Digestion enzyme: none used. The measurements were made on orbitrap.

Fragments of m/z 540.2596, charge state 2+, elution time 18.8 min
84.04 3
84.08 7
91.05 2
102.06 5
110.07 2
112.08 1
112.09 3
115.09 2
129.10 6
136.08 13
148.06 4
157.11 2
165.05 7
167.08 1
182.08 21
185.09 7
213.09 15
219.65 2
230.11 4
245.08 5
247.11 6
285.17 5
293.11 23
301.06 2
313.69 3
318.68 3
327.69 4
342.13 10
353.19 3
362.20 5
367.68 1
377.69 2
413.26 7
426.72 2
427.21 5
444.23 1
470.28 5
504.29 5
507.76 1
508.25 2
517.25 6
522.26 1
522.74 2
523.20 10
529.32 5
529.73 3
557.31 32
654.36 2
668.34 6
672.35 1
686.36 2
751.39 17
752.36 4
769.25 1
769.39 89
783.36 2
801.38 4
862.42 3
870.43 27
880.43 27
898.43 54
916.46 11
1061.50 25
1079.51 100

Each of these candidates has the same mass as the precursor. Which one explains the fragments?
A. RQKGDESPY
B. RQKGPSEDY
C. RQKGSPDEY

C; RQKGSPDEY.

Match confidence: almost certain, 99%
Ion assignments: 182.08 -> y1 | 523.20 -> y4 | 285.17 -> b2 | 413.26 -> b3 | 470.28 -> b4 | 557.31 -> b5 | 654.36 -> b6 | 327.69 -> b6^2 | 769.39 -> b7 | 898.43 -> b8 | 293.11 -> y2-H2O | 318.68 -> b6-H2O^2 | 751.39 -> b7-H2O | 752.36 -> b7-NH3 | 880.43 -> b8-H2O | 529.32 -> a5 | 1079.51 -> precursor | 167.08 -> internal SP-H2O | 185.09 -> internal SP | 213.09 -> internal PD | 245.08 -> internal DE | 342.13 -> internal PDE | 84.04 -> imm E-H2O | 84.08 -> imm K-NH3 | 102.06 -> imm E | 112.09 -> imm R-NH3 | 136.08 -> imm Y